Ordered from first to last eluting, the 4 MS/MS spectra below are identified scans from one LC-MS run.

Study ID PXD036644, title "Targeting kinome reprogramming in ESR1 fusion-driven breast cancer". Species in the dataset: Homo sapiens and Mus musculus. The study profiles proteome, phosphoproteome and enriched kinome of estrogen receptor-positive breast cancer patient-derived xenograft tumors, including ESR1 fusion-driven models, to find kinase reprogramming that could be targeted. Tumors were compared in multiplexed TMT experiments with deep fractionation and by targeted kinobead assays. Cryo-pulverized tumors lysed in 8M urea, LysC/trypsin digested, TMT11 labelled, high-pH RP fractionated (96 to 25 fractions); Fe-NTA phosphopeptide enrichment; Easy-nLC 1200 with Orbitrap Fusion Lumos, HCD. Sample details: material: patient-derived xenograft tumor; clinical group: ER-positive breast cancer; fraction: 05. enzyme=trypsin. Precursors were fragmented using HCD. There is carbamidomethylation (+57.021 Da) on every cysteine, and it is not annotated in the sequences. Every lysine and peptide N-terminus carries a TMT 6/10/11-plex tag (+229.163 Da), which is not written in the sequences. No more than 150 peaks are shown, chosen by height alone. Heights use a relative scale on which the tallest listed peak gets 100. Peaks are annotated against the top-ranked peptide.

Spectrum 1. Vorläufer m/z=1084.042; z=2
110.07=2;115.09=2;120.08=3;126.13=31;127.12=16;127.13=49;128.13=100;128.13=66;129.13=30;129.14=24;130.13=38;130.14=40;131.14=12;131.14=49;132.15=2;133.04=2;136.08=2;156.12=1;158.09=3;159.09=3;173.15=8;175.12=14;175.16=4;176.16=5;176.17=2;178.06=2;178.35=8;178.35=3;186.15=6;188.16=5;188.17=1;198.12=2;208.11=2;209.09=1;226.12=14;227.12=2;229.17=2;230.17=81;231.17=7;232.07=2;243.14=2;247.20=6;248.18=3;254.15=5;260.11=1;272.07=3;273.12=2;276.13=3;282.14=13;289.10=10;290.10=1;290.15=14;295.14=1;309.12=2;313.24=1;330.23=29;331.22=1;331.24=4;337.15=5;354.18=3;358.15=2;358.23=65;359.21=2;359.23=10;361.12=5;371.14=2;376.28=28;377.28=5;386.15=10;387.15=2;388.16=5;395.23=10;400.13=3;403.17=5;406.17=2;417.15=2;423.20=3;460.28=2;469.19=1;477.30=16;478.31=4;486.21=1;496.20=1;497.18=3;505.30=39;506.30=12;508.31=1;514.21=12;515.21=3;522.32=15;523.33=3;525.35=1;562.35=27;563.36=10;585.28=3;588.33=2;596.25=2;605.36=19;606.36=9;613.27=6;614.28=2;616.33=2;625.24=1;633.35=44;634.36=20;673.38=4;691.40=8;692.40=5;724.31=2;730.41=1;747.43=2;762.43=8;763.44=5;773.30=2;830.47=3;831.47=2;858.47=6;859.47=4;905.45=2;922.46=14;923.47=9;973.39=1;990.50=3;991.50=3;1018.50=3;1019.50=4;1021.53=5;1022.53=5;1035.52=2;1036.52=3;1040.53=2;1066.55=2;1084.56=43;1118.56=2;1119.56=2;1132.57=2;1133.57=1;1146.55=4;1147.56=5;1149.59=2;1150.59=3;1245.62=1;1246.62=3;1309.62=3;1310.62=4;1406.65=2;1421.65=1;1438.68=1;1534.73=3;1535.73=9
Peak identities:
| m/z | ion |
|---|---|
| 376.28 | y1 +K |
| 562.35 | y2 +W |
| 691.40 | y3 +E |
| 762.43 | y4 +A |
| 922.46 | y5 +C |
| 1021.53 | y6 +V |
| 1149.59 | y7 +Q |
| 1309.62 | y8 +C |
| 1534.73 | y10 +PQ |
| 358.23 | b1 +Q |
| 505.30 | b2 +F |
| 633.35 | b3 +Q |
| 730.41 | b4 +P |
| 858.47 | b5 +Q |
| 1018.50 | b6 +C |
| 1146.55 | b7 +Q |
| 1245.62 | b8 +V |
| 673.38 | y3-H2O |
| 1132.57 | y7-NH3 |
| 616.33 | b3-NH3 |
| 330.23 | a1 |
| 477.30 | a2 |
| 605.36 | a3 |
| 830.47 | a5 |
| 990.50 | a6 |
| 1118.56 | a7 |
| 198.12 | internal QP-CO |
| 226.12 | internal QP |
| 232.07 | internal CA |
| 260.11 | internal VC |
| 276.13 | internal FQ |
| 289.10 | internal QC |
| 354.18 | internal QPQ |
| 361.12 | internal CAE |
| 386.15 | internal PQC |
| 388.16 | internal CQV |
| 417.15 | internal QCQ |
| 514.21 | internal QPQC |
| 613.27 | internal PQCQV |
| 773.30 | internal PQCQVC |
| 120.08 | imm. F |
| 133.04 | imm. C(cam) |
| 159.09 | imm. W |
| 230.17 | cleaved tag |
| 126.13 | tag reporter |
| 127.12 | tag reporter |
| 127.13 | tag reporter |
| 128.13 | tag reporter |
| 128.13 | tag reporter |
| 129.13 | tag reporter |
| 129.14 | tag reporter |
| 130.13 | tag reporter |
| 130.14 | tag reporter |
| 131.14 | tag reporter |
| 131.14 | tag reporter |
| 132.15 | tag reporter isotope |
| 227.12 | internal QP isotope |
| 231.17 | cleaved tag isotope |
| 290.10 | internal QC isotope |
| 331.24 | a1 isotope |
| 359.23 | b1 isotope |
| 377.28 | y1 isotope |
| 387.15 | internal PQC isotope |
| 478.31 | a2 isotope |
| 506.30 | b2 isotope |
| 515.21 | internal QPQC isotope |
| 563.36 | y2 isotope |
| 606.36 | a3 isotope |
| 614.28 | internal PQCQV isotope |
| 634.36 | b3 isotope |
| 692.40 | y3 isotope |
| 763.44 | y4 isotope |
| 859.47 | b5 isotope |
| 923.47 | y5 isotope |
| 991.50 | a6 isotope |
| 1019.50 | b6 isotope |
| 1022.53 | y6 isotope |
| 1133.57 | y7-NH3 isotope |
| 1147.56 | b7 isotope |
| 1310.62 | y8 isotope |
Proposed sequence: QFQPQCQVCAEWK, 0.99
Measured neutral mass: 2166.069 Da

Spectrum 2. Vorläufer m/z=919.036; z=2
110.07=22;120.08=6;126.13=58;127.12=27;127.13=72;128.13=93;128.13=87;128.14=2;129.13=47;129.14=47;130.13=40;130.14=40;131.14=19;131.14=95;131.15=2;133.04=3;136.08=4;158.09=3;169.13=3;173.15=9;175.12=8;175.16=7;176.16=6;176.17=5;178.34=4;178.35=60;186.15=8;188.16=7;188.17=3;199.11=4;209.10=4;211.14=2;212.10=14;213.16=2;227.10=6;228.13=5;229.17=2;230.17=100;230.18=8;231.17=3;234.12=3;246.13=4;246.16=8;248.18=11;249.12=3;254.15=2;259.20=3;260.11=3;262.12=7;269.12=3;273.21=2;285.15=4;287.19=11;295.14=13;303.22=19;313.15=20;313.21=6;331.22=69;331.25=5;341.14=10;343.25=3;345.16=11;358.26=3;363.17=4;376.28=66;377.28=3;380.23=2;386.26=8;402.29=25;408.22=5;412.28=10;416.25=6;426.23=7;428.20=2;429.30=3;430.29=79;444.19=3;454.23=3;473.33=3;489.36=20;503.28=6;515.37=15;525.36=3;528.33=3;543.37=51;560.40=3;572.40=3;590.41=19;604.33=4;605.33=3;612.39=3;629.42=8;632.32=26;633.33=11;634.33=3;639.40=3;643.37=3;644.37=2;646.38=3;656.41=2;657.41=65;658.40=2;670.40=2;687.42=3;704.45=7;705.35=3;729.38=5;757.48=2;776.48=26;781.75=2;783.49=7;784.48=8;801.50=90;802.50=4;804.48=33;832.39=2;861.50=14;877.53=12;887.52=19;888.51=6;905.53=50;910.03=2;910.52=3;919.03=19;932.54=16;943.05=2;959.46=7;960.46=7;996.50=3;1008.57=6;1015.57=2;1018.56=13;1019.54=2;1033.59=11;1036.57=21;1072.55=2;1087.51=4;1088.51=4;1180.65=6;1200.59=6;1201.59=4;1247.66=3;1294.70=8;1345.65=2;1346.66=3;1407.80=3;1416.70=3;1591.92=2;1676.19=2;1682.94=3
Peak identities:
| m/z | ion |
|---|---|
| 376.28 | y1 +K |
| 489.36 | y2 +I |
| 590.41 | y3 +T |
| 704.45 | y4 +N |
| 801.50 | y5 +P |
| 932.54 | y6 +M |
| 1033.59 | y7 +T |
| 1180.65 | y8 +F |
| 1294.70 | y9 +N |
| 1407.80 | y10 +I |
| 331.22 | b1 +T |
| 430.29 | b2 +V |
| 543.37 | b3 +I |
| 657.41 | b4 +N |
| 804.48 | b5 +F |
| 905.53 | b6 +T |
| 1036.57 | b7 +M |
| 1247.66 | b9 +PN |
| 358.26 | y1-H2O |
| 572.40 | y3-H2O |
| 687.42 | y4-NH3 |
| 783.49 | y5-H2O |
| 784.48 | y5-NH3 |
| 1015.57 | y7-H2O |
| 412.28 | b2-H2O |
| 525.36 | b3-H2O |
| 639.40 | b4-H2O |
| 887.52 | b6-H2O |
| 888.51 | b6-NH3 |
| 1018.56 | b7-H2O |
| 1019.54 | b7-NH3 |
| 303.22 | a1 |
| 402.29 | a2 |
| 515.37 | a3 |
| 629.42 | a4 |
| 776.48 | a5 |
| 877.53 | a6 |
| 1008.57 | a7 |
| 910.03 | precursor-H2O++ |
| 910.52 | precursor-NH3++ |
| 919.03 | precursor++ |
| 212.10 | internal PN |
| 213.16 | internal VI |
| 228.13 | internal IN |
| 234.12 | internal NF-CO |
| 249.12 | internal FT |
| 262.12 | internal NF |
| 295.14 | internal PNT-H2O |
| 313.15 | internal PNT |
| 345.16 | internal NFT-H2O |
| 363.17 | internal NFT |
| 426.23 | internal PNTI |
| 444.19 | internal TMPN |
| 120.08 | imm. F |
| 230.17 | cleaved tag |
| 126.13 | tag reporter |
| 127.12 | tag reporter |
| 127.13 | tag reporter |
| 128.13 | tag reporter |
| 128.13 | tag reporter |
| 128.14 | tag reporter |
| 129.13 | tag reporter |
| 129.14 | tag reporter |
| 130.13 | tag reporter |
| 130.14 | tag reporter |
| 131.14 | tag reporter |
| 131.14 | tag reporter |
| 131.15 | tag reporter |
| 231.17 | cleaved tag isotope |
| 377.28 | y1 isotope |
| 802.50 | y5 isotope |
Proposed sequence: TVINFTMPNTIK, 0.99
Measured neutral mass: 1836.057 Da

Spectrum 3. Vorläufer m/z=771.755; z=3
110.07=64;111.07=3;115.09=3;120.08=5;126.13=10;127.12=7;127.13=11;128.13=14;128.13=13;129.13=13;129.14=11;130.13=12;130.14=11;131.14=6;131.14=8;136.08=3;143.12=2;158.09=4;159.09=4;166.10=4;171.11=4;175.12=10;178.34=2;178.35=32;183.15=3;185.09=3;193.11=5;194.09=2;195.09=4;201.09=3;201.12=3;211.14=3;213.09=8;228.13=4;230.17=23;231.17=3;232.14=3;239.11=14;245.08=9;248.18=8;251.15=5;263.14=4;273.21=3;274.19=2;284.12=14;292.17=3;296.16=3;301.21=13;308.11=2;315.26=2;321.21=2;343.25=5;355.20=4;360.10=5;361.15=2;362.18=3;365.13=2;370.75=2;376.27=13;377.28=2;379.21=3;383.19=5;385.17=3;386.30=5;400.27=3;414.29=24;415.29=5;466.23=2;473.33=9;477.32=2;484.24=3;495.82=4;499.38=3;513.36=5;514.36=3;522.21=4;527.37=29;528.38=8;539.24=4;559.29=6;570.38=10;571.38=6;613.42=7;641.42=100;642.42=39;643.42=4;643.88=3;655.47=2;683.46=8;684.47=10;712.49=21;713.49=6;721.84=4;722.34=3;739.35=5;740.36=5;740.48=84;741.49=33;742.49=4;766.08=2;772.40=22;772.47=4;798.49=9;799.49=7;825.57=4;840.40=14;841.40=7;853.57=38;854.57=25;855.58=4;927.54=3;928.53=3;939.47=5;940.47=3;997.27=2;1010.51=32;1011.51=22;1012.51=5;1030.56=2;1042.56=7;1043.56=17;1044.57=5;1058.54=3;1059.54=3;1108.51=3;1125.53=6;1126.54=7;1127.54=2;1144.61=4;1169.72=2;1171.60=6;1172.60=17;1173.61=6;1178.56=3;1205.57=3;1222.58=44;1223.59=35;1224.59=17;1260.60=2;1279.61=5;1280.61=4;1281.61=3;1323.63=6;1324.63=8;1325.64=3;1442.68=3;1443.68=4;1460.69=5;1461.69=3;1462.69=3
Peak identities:
| m/z | ion |
|---|---|
| 175.12 | y1 +R |
| 232.14 | y2 +G |
| 379.21 | y3 +F |
| 539.24 | y4 +C |
| 739.35 | y6 +SL |
| 840.40 | y7 +T |
| 939.47 | y8 +V |
| 1010.51 | y9 +A |
| 1125.53 | y10 +D |
| 1222.58 | y11 +P |
| 1323.63 | y12 +T |
| 1460.69 | y13 +H |
| 301.21 | b1 +A |
| 414.29 | b2 +L |
| 527.37 | b3 +L |
| 641.42 | b4 +N |
| 740.48 | b5 +V |
| 853.57 | b6 +I |
| 495.82 | b7++ +H |
| 158.09 | y1-NH3 |
| 362.18 | y3-NH3 |
| 522.21 | y4-NH3 |
| 1108.51 | y10-NH3 |
| 1442.68 | y13-H2O |
| 721.84 | y13-H2O++ |
| 273.21 | a1 |
| 386.30 | a2 |
| 499.38 | a3 |
| 613.42 | a4 |
| 712.49 | a5 |
| 825.57 | a6 |
| 766.08 | precursor-NH3+++ |
| 143.12 | internal AV-CO |
| 171.11 | internal AV |
| 185.09 | internal PD-CO |
| 201.12 | internal VT |
| 213.09 | internal PD |
| 228.13 | internal LN |
| 239.11 | internal HT |
| 251.15 | internal IH |
| 284.12 | internal PDA |
| 308.11 | internal CF |
| 361.15 | internal SLC |
| 365.13 | internal CFG |
| 383.19 | internal PDAV |
| 385.17 | internal TPDA |
| 484.24 | internal PDAVT |
| 110.07 | imm. H |
| 120.08 | imm. F |
| 230.17 | cleaved tag |
| 126.13 | tag reporter |
| 127.12 | tag reporter |
| 127.13 | tag reporter |
| 128.13 | tag reporter |
| 128.13 | tag reporter |
| 129.13 | tag reporter |
| 129.14 | tag reporter |
| 130.13 | tag reporter |
| 130.14 | tag reporter |
| 131.14 | tag reporter |
| 131.14 | tag reporter |
| 111.07 | imm. H isotope |
| 231.17 | cleaved tag isotope |
| 415.29 | b2 isotope |
| 528.38 | b3 isotope |
| 642.42 | b4 isotope |
| 643.42 | b4 2nd isotope |
| 713.49 | a5 isotope |
| 722.34 | y13-H2O++ isotope |
| 740.36 | y6 isotope |
| 741.49 | b5 isotope |
| 742.49 | b5 2nd isotope |
| 841.40 | y7 isotope |
| 854.57 | b6 isotope |
| 855.58 | b6 2nd isotope |
| 940.47 | y8 isotope |
| 1011.51 | y9 isotope |
| 1012.51 | y9 2nd isotope |
| 1126.54 | y10 isotope |
| 1127.54 | y10 2nd isotope |
| 1223.59 | y11 isotope |
| 1224.59 | y11 2nd isotope |
| 1324.63 | y12 isotope |
| 1325.64 | y12 2nd isotope |
| 1443.68 | y13-H2O isotope |
| 1461.69 | y13 isotope |
| 1462.69 | y13 2nd isotope |
Proposed sequence: ALLNVIHTPDAVTSLCFGR, 0.99
Measured neutral mass: 2312.243 Da

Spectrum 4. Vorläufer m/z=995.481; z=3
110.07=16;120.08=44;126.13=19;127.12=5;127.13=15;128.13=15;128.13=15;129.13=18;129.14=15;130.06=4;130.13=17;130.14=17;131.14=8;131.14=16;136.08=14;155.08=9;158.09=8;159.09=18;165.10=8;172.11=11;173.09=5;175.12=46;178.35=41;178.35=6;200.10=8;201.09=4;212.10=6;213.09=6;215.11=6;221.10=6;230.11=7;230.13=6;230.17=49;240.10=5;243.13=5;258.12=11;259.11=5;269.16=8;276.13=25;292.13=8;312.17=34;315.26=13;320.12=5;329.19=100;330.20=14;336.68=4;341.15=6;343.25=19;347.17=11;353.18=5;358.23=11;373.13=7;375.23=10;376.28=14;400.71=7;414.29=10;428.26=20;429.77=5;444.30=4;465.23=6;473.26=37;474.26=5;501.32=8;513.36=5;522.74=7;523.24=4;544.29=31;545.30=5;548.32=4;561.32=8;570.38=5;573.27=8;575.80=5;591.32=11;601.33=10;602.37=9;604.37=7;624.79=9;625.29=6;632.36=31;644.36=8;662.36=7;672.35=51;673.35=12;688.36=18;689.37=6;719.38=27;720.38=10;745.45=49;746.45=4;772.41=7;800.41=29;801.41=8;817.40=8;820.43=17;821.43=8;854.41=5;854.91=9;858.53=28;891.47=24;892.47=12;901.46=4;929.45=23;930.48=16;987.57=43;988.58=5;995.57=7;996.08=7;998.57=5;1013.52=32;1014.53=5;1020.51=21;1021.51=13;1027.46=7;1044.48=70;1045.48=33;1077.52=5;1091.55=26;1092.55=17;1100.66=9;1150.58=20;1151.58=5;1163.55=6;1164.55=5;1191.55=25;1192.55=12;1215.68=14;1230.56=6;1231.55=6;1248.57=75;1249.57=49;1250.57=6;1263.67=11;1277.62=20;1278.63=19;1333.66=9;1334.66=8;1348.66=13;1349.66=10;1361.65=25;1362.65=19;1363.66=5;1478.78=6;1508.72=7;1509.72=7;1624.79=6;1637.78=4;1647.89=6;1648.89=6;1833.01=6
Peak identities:
| m/z | ion |
|---|---|
| 175.12 | y1 +R |
| 329.19 | y3 +PG |
| 165.10 | y3++ |
| 428.26 | y4 +V |
| 591.32 | y5 +Y |
| 662.36 | y6 +A |
| 719.38 | y7 +G |
| 820.43 | y8 +T |
| 891.47 | y9 +A |
| 1020.51 | y10 +E |
| 1091.55 | y11 +A |
| 1277.62 | y12 +W |
| 1348.66 | y13 +A |
| 358.23 | b1 +Q |
| 473.26 | b2 +D |
| 544.29 | b3 +A |
| 672.35 | b4 +Q |
| 800.41 | b5 +Q |
| 929.45 | b6 +E |
| 1044.48 | b7 +D |
| 1191.55 | b8 +F |
| 1248.57 | b9 +G |
| 1361.65 | b10 +I |
| 1508.72 | b11 +F |
| 158.09 | y1-NH3 |
| 215.11 | y2-NH3 |
| 312.17 | y3-NH3 |
| 1027.46 | b7-NH3 |
| 1230.56 | b9-H2O |
| 644.36 | a4 |
| 772.41 | a5 |
| 901.46 | a6 |
| 1163.55 | a8 |
| 1333.66 | a10 |
| 155.08 | internal PG |
| 172.11 | internal AQ-CO |
| 173.09 | internal AT |
| 200.10 | internal AQ |
| 201.09 | internal AE |
| 212.10 | internal ATG-H2O |
| 230.11 | internal ATG |
| 230.13 | internal AW-CO |
| 258.12 | internal AW |
| 276.13 | internal FQ |
| 292.13 | internal GAY |
| 320.12 | internal DFG |
| 347.17 | internal FQA |
| 373.13 | internal QED |
| 120.08 | imm. F |
| 136.08 | imm. Y |
| 159.09 | imm. W |
| 230.17 | cleaved tag |
| 126.13 | tag reporter |
| 127.12 | tag reporter |
| 127.13 | tag reporter |
| 128.13 | tag reporter |
| 128.13 | tag reporter |
| 129.13 | tag reporter |
| 129.14 | tag reporter |
| 130.13 | tag reporter |
| 130.14 | tag reporter |
| 131.14 | tag reporter |
| 131.14 | tag reporter |
| 330.20 | y3 isotope |
| 474.26 | b2 isotope |
| 545.30 | b3 isotope |
| 673.35 | b4 isotope |
| 720.38 | y7 isotope |
| 801.41 | b5 isotope |
| 821.43 | y8 isotope |
| 892.47 | y9 isotope |
| 1021.51 | y10 isotope |
| 1045.48 | b7 isotope |
| 1092.55 | y11 isotope |
| 1164.55 | a8 isotope |
| 1192.55 | b8 isotope |
| 1249.57 | b9 isotope |
| 1250.57 | b9 2nd isotope |
| 1278.63 | y12 isotope |
| 1334.66 | a10 isotope |
| 1349.66 | y13 isotope |
| 1362.65 | b10 isotope |
| 1363.66 | b10 2nd isotope |
| 1509.72 | b11 isotope |
Proposed sequence: QDAQQEDFGIFQAWAEATGAYVPGR, 0.99
Measured neutral mass: 2983.421 Da